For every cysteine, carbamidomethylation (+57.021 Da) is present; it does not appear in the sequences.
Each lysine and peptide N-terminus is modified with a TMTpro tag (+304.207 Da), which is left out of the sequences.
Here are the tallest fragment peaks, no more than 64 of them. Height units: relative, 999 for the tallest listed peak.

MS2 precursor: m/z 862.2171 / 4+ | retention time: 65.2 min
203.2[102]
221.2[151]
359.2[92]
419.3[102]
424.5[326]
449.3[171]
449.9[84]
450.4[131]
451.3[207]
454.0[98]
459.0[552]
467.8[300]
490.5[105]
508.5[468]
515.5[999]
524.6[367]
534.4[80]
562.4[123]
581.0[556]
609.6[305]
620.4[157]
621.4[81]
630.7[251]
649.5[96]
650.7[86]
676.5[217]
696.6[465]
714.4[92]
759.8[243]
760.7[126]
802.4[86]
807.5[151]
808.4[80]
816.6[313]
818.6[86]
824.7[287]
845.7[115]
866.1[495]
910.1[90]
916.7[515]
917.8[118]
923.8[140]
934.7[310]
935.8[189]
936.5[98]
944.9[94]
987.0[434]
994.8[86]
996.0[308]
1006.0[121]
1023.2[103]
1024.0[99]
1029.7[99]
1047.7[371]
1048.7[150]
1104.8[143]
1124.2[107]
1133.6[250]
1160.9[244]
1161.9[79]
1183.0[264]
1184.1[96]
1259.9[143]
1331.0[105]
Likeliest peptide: NAGENGSLLVAAPFGM(+15.99)LSTISTAVQSTGK
Confidence: near certain
Mods: oxidation on M16 | Calculated monoisotopic mass: 3444.8420 Da | Cleavages seen: 16 of 28 | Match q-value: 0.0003 | Source protein: Protein FAM114A2 (Fam114a2, Q8VE88) | Residues: 135-163 | Protein's organism: Mus musculus | Precursor neutral mass: 3444.839 Da | Order not shown by the fragments: G3-E4, N5-G6, P13-T22, G28-K29
Fragment annotation: 419.3 is b1; 424.5 is b6++; 490.5 is b2; 508.5 is y2; 524.6 is b8++; 581.0 is b9++; 609.6 is y3; 630.7 is b10++; 676.5 is b4; 696.6 is y4; 824.7 is y5; 916.7 is b16-H2O++ or b7-H2O; 923.8 is y6; 934.7 is b7; 935.8 is b7 M+1; 994.8 is y7; 1023.2 is y17++; 1029.7 is b8-H2O; 1047.7 is b8; 1048.7 is b8 M+1; 1160.9 is b9; 1161.9 is b9 M+1; 1259.9 is b10; 1331.0 is b11

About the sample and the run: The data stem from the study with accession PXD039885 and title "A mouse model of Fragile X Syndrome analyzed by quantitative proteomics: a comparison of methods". Organism(s): Mus musculus. Sample conditions: material: cerebellum; tmt mix: wild type and Fmr1 knockout. The digestion used trypsin. Precursors were fragmented using HCD; instrument: Orbitrap Eclipse. Expect fragment mass errors of up to 0.5 m/z.